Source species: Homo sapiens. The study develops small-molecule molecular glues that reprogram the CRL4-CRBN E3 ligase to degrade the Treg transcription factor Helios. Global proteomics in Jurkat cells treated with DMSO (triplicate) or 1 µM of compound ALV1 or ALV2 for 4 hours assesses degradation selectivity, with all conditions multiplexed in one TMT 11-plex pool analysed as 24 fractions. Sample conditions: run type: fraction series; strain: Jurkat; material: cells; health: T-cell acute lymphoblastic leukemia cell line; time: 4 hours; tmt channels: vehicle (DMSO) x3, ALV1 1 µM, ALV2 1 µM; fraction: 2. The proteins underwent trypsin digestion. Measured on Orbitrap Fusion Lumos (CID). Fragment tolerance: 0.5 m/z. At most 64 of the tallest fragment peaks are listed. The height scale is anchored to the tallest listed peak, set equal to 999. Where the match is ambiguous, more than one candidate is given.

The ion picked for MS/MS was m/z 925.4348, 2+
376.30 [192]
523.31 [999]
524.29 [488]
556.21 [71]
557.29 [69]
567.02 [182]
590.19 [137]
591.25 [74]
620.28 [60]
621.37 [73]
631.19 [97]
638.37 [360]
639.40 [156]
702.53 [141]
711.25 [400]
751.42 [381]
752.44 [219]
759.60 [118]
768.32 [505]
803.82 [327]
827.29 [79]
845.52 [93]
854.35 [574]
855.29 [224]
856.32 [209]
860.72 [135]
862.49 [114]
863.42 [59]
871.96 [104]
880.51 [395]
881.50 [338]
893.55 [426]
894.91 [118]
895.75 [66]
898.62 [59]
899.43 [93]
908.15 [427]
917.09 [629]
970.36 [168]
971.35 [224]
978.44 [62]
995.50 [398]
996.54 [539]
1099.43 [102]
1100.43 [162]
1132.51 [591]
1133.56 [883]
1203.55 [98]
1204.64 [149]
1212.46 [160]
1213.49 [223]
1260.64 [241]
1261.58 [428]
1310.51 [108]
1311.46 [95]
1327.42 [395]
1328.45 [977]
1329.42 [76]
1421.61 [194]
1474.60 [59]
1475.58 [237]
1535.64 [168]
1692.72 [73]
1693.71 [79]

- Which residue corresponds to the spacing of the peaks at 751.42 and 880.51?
  A difference of 129.09 is observed; it matches glutamate (E), residue mass 129.04.

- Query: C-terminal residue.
  Lysine, symbol K.

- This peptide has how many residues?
  The peptide is 14 residues long.

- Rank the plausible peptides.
  [+42.0106]-TTANC[+57.0215]GAHDELDFK[+229.1629]
ID confidence: almost certain

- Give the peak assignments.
  376.30 y1; 523.31 y2; 567.02 y7++; 590.19 b5; 620.28 y3-H2O; 621.37 y3-NH3; 638.37 y3; 639.40 y3 isotope; 711.25 y10++; 751.42 y4; 752.44 y4 isotope; 768.32 y11++; 803.82 y12++; 827.29 a8; 854.35 y13++; 862.49 y5-H2O; 880.51 y5; 970.36 b9; 978.44 y6-NH3; 995.50 y6; 1099.43 b10; 1132.51 y7; 1203.55 y8; 1212.46 b11; 1260.64 y9; 1310.51 b12-NH3; 1311.46 b12-NH3 isotope; 1327.42 b12; 1474.60 b13

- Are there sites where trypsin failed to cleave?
  No missed sites.